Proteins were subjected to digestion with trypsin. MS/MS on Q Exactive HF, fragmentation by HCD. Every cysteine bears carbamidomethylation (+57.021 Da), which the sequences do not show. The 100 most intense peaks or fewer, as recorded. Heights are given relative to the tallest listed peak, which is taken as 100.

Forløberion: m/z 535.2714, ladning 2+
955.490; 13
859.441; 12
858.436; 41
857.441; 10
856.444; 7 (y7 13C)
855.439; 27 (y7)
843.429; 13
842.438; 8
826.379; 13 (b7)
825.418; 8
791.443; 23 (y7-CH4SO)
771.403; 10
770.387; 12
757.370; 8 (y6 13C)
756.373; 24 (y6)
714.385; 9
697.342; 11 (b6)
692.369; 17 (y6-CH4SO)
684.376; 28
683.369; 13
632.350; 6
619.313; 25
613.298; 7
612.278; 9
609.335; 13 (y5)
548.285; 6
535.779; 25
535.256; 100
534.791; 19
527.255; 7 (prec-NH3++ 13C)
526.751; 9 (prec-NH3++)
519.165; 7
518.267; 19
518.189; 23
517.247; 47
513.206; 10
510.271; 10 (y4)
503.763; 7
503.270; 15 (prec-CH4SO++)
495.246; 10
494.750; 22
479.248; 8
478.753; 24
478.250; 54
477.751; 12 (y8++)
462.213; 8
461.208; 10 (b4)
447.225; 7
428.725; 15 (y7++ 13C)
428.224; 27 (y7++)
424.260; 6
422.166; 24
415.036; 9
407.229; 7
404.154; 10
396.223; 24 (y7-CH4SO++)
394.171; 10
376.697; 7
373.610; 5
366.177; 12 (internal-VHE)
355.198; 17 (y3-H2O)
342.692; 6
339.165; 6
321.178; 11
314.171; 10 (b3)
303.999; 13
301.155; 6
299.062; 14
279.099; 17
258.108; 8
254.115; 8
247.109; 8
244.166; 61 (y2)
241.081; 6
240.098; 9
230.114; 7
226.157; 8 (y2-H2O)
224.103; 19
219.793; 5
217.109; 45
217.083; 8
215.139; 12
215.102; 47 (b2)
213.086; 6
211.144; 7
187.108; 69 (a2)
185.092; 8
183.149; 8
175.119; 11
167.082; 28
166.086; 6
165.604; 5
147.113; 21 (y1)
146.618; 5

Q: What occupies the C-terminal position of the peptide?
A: Lysine, written K.

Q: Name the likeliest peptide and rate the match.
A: DVVM[+15.9949]VHEPK - 0.99

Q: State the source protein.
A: Kinesin-like protein KIF2A (KIF2A, Q2NL05), residues 206 to 214.

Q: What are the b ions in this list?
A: b2, b3, b4, b6 and b7.

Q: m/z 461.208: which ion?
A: m/z: 461.208 | Ion: b4 | Description: the first 4 residues (DVVM), charge 1+

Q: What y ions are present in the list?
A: y1, y2, y4, y5, y6, y7 and y8.